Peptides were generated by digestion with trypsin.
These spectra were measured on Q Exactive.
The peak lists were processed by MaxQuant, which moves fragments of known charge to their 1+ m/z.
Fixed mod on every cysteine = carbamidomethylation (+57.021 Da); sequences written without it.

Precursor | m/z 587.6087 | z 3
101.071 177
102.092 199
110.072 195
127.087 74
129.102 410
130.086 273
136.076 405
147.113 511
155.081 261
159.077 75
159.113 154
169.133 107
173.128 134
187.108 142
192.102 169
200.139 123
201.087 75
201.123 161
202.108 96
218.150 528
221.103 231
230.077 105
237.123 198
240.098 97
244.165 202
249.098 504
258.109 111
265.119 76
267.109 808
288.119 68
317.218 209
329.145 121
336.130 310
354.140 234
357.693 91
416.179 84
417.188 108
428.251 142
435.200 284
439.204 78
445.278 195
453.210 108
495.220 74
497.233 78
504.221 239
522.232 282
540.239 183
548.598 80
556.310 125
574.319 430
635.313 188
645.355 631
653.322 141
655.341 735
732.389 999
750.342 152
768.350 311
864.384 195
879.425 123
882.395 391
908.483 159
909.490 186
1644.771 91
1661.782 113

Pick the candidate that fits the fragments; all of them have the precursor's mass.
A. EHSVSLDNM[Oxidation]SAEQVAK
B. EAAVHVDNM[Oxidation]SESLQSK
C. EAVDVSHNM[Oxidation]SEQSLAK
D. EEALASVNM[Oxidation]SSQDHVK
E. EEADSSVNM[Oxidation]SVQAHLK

A. Matched b and y ions stand at 17 for A, 2 for B, 3 for C, 1 for D and 1 for E.

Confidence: 99%
Fragment annotation: y1 = 147.113, y2 = 218.150, y3 = 317.218, y3^2 = 159.113, y4 = 445.278, y5 = 574.319, y6 = 645.355, y7 = 732.389, y8 = 879.425, y9^2 = 497.233, b2 = 267.109, b3 = 354.140, b4 = 453.210, b5 = 540.239, b6 = 653.322, b7 = 768.350, b8 = 882.395, y1-18 = 129.102, y1-17 = 130.086, y2-18 = 200.139, y2-17 = 201.123, y4-17 = 428.251, y5-18 = 556.310, y7-18^2 = 357.693, b2-18 = 249.098, b3-18 = 336.130, b4-18 = 435.200, b5-18 = 522.232, b6-18 = 635.313, b7-18 = 750.342, b8-18 = 864.384, int(SA) = 159.077, int(SV) = 187.108, int(AE) = 201.087, int(DN) = 230.077, int(EQ-18) = 240.098, int(EQ) = 258.109, int(SAE) = 288.119, int(AEQ) = 329.145, int(SAEQ) = 416.179, imm(Q) = 101.071, imm(H) = 110.072